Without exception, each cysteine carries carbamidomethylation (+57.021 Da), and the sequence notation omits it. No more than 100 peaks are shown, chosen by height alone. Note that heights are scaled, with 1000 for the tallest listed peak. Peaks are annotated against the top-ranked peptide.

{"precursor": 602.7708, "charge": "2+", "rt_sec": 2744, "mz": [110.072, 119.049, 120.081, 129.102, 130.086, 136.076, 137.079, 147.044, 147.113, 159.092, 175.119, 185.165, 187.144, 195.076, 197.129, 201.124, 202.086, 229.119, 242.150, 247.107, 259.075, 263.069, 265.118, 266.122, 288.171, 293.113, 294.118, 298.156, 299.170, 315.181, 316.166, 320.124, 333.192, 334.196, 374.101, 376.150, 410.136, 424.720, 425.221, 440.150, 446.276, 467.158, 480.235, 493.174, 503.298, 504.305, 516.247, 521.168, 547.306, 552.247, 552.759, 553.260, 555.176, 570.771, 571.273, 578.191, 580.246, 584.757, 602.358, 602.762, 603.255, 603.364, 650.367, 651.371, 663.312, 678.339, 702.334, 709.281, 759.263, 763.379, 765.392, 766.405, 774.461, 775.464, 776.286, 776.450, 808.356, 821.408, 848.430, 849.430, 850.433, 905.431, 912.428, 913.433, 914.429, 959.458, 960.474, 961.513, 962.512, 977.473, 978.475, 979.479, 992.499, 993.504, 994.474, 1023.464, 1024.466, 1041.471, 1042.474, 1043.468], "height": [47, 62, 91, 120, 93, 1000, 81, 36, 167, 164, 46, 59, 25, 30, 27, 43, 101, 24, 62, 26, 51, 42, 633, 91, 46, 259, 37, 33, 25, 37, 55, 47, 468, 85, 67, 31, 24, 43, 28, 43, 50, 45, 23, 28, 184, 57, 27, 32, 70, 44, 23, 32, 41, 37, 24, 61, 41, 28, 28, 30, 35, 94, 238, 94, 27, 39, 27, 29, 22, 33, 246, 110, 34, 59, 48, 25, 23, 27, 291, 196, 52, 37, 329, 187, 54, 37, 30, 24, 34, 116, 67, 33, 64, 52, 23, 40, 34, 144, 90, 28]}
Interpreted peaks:
147.113: y1 +K
333.192: y2 +W
446.276: y3 +I
503.298: y4 +G
650.367: y5 +F
765.392: y6 +D
912.428: y7 +M(+15.99)
1041.471: y8 +E
293.113: b2 +YE
440.150: b3 +M(+15.99)
555.176: b4 +D
759.263: b6 +FG
129.102: y1-H2O
130.086: y1-NH3
315.181: y2-H2O
316.166: y2-NH3
848.430: y7-CH4SO
977.473: y8-CH4SO
1023.464: y8-H2O
376.150: b3-CH4SO
808.356: b7-CH4SO
265.118: a2
570.771: prec-CH4SO(2+)
263.069: int M(+15.99)D
320.124: int DFG
410.136: int M(+15.99)DF
467.158: int M(+15.99)DFG
120.081: imm F
136.076: imm Y
159.092: imm W
137.079: imm Y+i
266.122: a2+i
294.118: b2+i
334.196: y2+i
504.305: y4+i
571.273: prec-CH4SO(2+)+i
651.371: y5+i
849.430: y7-CH4SO+i
850.433: y7-CH4SO+2i
913.433: y7+i
914.429: y7+2i
978.475: y8-CH4SO+i
979.479: y8-CH4SO+2i
1024.466: y8-H2O+i
1042.474: y8+i
1043.468: y8+2i
Plausible peptides:
1. YEM(+15.99)DFGIWK (99%)
Chemical formula: C57H77N11O16S
Monoisotopic mass: 1203.5270 Da
Error: +0.0 ppm
Source protein: Nuclear pore complex protein Nup107 (NUP107, P57740)
Organism: Homo sapiens
Neutral mass: 1203.527 Da
Residues the ladder does not order: none

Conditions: The sample under study is from Homo sapiens. The peptides come from proteins digested with trypsin. The experiment used HCD for fragmentation.